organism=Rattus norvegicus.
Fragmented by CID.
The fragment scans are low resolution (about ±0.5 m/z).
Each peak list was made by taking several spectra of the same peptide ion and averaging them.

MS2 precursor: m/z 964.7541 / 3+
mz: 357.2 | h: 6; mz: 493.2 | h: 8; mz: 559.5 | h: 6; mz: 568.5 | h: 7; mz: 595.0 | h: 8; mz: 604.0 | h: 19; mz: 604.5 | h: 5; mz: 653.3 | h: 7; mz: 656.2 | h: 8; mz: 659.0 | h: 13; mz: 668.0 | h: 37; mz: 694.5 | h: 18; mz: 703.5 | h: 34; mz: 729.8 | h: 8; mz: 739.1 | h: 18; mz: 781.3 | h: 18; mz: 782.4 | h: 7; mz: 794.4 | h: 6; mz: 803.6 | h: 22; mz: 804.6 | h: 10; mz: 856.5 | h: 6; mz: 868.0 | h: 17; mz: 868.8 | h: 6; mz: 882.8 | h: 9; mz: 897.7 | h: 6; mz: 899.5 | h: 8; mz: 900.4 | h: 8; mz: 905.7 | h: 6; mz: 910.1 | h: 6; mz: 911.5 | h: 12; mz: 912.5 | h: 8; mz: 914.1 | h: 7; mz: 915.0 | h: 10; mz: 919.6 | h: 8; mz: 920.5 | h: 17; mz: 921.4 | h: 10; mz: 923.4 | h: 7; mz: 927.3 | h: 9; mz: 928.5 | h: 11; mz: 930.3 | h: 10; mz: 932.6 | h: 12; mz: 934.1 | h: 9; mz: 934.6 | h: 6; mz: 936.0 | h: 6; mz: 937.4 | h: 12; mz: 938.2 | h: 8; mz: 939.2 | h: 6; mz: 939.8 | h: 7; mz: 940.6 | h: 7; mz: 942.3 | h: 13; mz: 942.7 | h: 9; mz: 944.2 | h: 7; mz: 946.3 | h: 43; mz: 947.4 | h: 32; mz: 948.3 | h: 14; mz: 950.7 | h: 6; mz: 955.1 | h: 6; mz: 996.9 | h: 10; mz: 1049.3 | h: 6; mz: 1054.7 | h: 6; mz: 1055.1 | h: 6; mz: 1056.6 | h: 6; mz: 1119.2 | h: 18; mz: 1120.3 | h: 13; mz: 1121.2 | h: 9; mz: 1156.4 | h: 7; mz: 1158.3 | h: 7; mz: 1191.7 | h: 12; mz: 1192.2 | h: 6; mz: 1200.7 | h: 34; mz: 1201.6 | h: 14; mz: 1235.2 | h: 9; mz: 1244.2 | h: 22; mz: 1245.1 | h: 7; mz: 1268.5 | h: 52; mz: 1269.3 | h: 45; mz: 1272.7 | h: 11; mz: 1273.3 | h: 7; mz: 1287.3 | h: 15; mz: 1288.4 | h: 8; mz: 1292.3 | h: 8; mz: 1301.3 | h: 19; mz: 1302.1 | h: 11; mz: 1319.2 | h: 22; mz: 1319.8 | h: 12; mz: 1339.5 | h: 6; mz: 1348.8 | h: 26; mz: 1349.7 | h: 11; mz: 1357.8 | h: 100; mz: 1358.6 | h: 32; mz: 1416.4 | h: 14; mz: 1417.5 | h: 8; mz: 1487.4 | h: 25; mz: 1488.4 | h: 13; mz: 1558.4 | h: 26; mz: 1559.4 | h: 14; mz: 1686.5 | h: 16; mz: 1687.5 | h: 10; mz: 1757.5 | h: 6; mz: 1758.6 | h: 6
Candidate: SPATPQAKPEGAAGAAAEEEEDEYSGGLC(+57.02) (confidence 99%)
Modifications: carbamidomethylation on C29
Formula: C119H182N32O50S
Explained intensity: 51%
Bonds covered: 20 of 28
What each peak is: 1357.8 (b28 2+), 1268.5 (y25 2+), 668.0 (b15 2+), 703.5 (b16 2+), 1200.7 (b24 2+), 1558.4 (y14), 1487.4 (y13), 1319.2 (y26 2+), 803.6 (b18 2+), 1244.2 (b25 2+), 1301.3 (b27 2+), 604.0 (b13 2+), 781.3 (b8), 739.1 (b17 2+), 1119.2 (b23 2+), 868.0 (b19 2+), 1686.5 (y16), 1287.3 (y11), 1559.4 (y14 isotope), 1416.4 (y12), 1488.4 (y13 isotope), 932.6 (b20 2+), 1272.7 (b26 2+), 1687.5 (y16 isotope), 996.9 (b21 2+), 729.8 (b17-H2O 2+), 656.2 (y6), 493.2 (y5), 1288.4 (y11 isotope), 1417.5 (y12 isotope), 782.4 (b8 isotope), 1158.3 (y10), 653.3 (b7), 1156.4 (y23 2+), 923.4 (b20-H2O 2+), 794.4 (b18-H2O 2+), 357.2 (b4), 1757.5 (y17), 1758.6 (y17 isotope)